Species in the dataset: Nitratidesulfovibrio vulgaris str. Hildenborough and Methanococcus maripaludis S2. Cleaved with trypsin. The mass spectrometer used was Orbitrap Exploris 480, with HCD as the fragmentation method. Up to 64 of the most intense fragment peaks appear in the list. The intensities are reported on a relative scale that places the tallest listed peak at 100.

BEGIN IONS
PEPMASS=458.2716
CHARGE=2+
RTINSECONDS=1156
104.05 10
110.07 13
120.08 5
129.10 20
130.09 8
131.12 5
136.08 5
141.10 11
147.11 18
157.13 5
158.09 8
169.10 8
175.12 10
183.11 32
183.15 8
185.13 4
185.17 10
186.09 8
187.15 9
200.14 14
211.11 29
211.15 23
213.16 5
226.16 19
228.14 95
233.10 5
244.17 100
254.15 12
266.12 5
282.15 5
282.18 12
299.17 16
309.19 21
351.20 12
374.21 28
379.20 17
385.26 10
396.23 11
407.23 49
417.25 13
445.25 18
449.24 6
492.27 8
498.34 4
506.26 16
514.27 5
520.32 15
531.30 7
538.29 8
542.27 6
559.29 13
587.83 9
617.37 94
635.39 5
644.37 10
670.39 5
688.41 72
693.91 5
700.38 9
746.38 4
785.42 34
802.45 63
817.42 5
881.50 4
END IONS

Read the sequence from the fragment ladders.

Precursor (2+) at m/z 458.2716: neutral mass 914.529 Da.

Reading the y ions from the C-terminus, with water plus a proton (19.018) as the start:
y1 147.11: +128.09 = K
y2 244.17: +97.06 = P
y3 407.23: +163.06 = Y
y4 520.32: +113.09 = L/I
y5 617.37: +97.05 = P
y6 688.41: +71.04 = A
y7 802.45: +114.04 = N
Last y ion to whole peptide (MH+): 113.09 = L/I

Stepping through the b ions from the N-terminus, beginning from a proton (1.007):
b2 228.14: +227.13 = perhaps A + R, or L/I + N, or Q + V (order unknown)
b3 299.17: +71.03 = A
b4 396.23: +97.06 = P

The match is LNAPLYPK (calculated mass 914.523 Da). The mass differences alone cannot distinguish L from I.

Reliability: very strong
Explained peaks:
129.10,y1-H2O
130.09,y1-NH3
136.08,immonium Y
141.10,internal AP-CO
147.11,y1
158.09,internal NA-CO
169.10,internal AP
183.15,internal PL-CO
186.09,internal NA
200.14,a2
211.11,b2-NH3
211.15,internal PL
226.16,y2-H2O
228.14,b2
244.17,y2
282.15,b3-NH3
282.18,internal APL
299.17,b3
309.19,y5^2
374.21,internal PLY
379.20,b4-NH3
396.23,b4
407.23,y3
445.25,internal APLY
520.32,y4
617.37,y5
688.41,y6
785.42,y7-NH3
802.45,y7